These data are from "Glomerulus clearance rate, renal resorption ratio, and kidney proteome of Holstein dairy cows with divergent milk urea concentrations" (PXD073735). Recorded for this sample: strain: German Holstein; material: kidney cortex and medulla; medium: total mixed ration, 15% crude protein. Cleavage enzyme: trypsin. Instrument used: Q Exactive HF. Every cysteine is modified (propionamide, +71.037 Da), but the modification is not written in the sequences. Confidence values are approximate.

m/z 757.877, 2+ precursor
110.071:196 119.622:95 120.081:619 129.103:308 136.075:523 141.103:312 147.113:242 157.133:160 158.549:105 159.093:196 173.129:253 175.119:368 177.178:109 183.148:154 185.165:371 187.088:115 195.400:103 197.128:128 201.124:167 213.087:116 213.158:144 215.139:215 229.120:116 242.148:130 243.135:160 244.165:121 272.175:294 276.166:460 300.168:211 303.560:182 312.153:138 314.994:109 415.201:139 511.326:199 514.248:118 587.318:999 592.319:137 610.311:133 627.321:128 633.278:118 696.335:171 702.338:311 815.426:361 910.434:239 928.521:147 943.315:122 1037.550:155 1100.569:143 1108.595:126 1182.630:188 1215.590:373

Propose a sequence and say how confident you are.
LWDDGIIDPVDTR, probability 99%

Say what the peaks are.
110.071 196 ?
119.622 95 ?
120.081 619 ?
129.103 308 ?
136.075 523 ?
141.103 312 ?
147.113 242 ?
157.133 160 ?
158.549 105 ?
159.093 196 imm. W
173.129 253 ?
175.119 368 y1
177.178 109 ?
183.148 154 ?
185.165 371 ?
187.088 115 ?
195.400 103 ?
197.128 128 ?
201.124 167 ?
213.087 116 ?
213.158 144 ?
215.139 215 ?
229.120 116 ?
242.148 130 ?
243.135 160 ?
244.165 121 ?
272.175 294 a2
276.166 460 y2
300.168 211 b2
303.560 182 ?
312.153 138 ?
314.994 109 ?
415.201 139 b3
511.326 199 ?
514.248 118 ?
587.318 999 y5
592.319 137 ?
610.311 133 ?
627.321 128 ?
633.278 118 ?
696.335 171 ?
702.338 311 y6
815.426 361 y7
910.434 239 b8-H2O
928.521 147 y8
943.315 122 ?
1037.550 155 ?
1100.569 143 y10
1108.595 126 ?
1182.630 188 ?
1215.590 373 y11

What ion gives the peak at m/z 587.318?
The signal at m/z 587.318 is annotated y5: the last 5 residues (PVDTR), charge 1+.

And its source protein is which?
Methylcrotonoyl-CoA carboxylase beta chain, mitochondrial (MCCC2, E1BPP6), residues 536 to 548.

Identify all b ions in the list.
b2 and b3.

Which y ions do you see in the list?
y1, y2, y5, y6, y7, y8, y10 and y11.